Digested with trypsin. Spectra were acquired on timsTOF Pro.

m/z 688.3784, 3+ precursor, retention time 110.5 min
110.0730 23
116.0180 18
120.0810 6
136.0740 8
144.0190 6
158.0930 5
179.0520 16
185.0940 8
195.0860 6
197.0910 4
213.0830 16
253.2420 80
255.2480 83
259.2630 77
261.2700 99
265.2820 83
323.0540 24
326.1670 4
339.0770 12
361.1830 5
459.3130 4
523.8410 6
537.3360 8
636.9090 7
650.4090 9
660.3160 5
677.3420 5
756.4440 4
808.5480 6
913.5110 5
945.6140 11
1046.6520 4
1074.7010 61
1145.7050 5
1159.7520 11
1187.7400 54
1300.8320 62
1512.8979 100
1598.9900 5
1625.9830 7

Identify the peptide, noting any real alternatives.
(tmtpro)-K(tmtpro)AHEILPDLVC(cam)C(cam)
Probability correct: 0.99

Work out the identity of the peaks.
1512.90  b8
1300.83  b6
1187.74  b5
110.07  immonium H
179.05  y1
339.08  y2
945.61  b3
1625.98  b9
808.55  b2

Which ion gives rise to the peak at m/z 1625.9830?
The m/z 1625.9830 peak is b9, meaning the first 9 residues (KAHEILPDL), charge 1+.